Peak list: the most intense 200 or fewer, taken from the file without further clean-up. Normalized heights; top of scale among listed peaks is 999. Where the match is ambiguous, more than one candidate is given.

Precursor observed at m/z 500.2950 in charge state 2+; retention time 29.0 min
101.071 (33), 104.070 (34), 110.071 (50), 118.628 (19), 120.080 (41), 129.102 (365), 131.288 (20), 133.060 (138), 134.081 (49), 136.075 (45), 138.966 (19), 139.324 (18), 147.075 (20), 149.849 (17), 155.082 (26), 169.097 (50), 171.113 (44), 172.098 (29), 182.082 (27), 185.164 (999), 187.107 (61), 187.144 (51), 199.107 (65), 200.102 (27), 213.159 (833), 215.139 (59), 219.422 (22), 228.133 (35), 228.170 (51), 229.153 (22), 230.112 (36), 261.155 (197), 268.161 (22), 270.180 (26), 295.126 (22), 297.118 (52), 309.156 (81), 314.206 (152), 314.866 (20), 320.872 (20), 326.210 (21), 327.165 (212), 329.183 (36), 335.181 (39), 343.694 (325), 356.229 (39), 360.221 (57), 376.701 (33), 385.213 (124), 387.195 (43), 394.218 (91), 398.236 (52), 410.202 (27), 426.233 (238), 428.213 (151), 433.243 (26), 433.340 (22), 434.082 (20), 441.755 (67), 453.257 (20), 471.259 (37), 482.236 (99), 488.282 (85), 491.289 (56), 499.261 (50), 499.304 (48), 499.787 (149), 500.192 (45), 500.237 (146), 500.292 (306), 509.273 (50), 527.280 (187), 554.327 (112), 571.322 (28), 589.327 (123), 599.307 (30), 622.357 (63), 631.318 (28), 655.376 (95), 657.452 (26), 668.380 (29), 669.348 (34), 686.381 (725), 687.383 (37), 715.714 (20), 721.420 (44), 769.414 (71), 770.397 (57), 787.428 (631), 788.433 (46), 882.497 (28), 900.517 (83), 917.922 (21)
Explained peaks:
133.060	y1
261.155	y2
360.221	y3
488.282	y4
589.327	y5
686.381	y6
343.694	y6^2+
787.428	y7
394.218	y7^2+
900.517	y8
213.159	b2
314.206	b3
471.259	y4-17
571.322	y5-18
669.348	y6-17
335.181	y6-17^2+
769.414	y7-18
770.397	y7-17
385.213	y7-18^2+
882.497	y8-18
441.755	y8-18^2+
622.357	b6-18
721.420	b7-18
185.164	a2
491.289	precursor-18^2+
500.292	precursor^2+
171.113	int TP-28
187.144	int LT-28
199.107	int TP
215.139	int LT
228.133	int QV
228.170	int VK
230.112	int TQ
309.156	int PTQ-18
327.165	int PTQ
329.183	int TQV
356.229	int QVK
426.233	int PTQV
428.213	int TPTQ
554.327	int PTQVK
101.071	imm. Q
687.383	y6 isotope
788.433	y7 isotope
Proposed sequence: VLTPTQVKN
Probability: 0.99
Lower-ranked matches: n/a
Modified residues: none
Elemental formula: C44H78N12O14
Monoisotopic mass: 998.5760 Da
Explained intensity: 74%
Bonds covered: 8 of 8
Protein's organism: Homo sapiens

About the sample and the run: The sample originates from Homo sapiens. The peptide ions were fragmented by HCD.